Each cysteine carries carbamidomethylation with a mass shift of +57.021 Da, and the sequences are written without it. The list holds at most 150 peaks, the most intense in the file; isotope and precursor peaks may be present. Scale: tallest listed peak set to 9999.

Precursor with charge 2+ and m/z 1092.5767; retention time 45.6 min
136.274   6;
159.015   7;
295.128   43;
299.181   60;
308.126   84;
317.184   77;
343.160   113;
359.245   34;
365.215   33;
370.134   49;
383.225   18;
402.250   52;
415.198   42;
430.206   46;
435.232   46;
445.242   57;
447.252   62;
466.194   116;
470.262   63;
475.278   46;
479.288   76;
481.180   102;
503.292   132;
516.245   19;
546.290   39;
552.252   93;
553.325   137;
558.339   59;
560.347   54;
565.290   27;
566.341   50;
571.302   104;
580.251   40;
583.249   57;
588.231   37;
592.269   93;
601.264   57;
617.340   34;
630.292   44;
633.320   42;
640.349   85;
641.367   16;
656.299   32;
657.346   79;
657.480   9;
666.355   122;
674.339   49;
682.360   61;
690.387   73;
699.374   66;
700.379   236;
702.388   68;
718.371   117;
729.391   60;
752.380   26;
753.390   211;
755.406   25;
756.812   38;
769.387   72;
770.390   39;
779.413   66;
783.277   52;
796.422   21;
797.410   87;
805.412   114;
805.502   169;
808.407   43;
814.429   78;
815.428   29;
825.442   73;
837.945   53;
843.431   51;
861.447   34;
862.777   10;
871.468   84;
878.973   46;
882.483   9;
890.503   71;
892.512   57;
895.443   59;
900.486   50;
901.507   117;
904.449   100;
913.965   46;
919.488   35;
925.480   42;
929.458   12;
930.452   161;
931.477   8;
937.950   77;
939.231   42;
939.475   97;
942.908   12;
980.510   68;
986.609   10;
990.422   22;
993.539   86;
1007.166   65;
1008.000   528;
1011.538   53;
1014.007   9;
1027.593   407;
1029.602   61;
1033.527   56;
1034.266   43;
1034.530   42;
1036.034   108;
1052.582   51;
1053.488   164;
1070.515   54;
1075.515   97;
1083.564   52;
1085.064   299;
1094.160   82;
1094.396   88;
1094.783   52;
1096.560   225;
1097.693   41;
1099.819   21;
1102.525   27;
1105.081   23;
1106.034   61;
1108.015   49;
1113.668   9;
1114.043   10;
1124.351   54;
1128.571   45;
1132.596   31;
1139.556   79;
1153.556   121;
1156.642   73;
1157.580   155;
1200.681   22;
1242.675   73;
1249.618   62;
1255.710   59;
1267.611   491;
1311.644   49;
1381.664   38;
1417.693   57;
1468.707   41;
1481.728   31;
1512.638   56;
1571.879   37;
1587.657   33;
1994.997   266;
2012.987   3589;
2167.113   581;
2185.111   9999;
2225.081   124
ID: VTIDGQSIDVEPGTTILQAAR
ID confidence: toss-up
Ions assigned: 1027.593 = y10 | 1157.580 = b11 | 797.410 = b8-NH3 | 1139.556 = b11-H2O | 814.429 = b8 | 1156.642 = y11 | 299.181 = y3-H2O | 1255.710 = y12 | 558.339 = y5 | 1083.564 = p-H2O^2 | 1311.644 = b13 | 815.428 = b8 isotope | 796.422 = b8-H2O | 929.458 = b9

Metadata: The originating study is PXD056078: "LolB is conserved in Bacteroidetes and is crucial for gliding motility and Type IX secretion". The origin of the sample is Flavobacterium johnsoniae. Digestion protease: trypsin. Instrument of acquisition: timsTOF Pro.